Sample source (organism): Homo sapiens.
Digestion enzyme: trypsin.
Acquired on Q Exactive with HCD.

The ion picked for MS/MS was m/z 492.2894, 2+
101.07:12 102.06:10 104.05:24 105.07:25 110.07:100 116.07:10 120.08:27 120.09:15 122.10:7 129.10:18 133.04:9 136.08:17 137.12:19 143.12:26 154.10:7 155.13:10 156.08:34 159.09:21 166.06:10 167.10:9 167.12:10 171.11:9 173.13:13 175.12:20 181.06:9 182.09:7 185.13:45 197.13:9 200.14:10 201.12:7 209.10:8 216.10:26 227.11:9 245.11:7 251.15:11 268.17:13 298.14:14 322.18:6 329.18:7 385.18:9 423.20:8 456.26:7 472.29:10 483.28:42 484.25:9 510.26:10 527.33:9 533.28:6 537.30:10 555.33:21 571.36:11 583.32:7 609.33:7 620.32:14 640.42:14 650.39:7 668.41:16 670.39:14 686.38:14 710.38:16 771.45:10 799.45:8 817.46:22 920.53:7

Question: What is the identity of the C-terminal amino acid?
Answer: Arginine, R.

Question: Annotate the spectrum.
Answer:
* 185.13 = y1 +R(+10.01)
* 670.39 = y6
* 817.46 = y7 +F
* 456.26 = b4
* 555.33 = b5 +V
* 668.41 = b6 +I
* 799.45 = b7 +M
* 167.12 = y1-H2O
* 527.33 = a5
* 640.42 = a6
* 771.45 = a7
* 104.05 = imm M
* 120.08 = imm F

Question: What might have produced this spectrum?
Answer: R(+10.01)FAAVIMR(+10.01)
Match confidence: very strong, 99%
Other contenders: none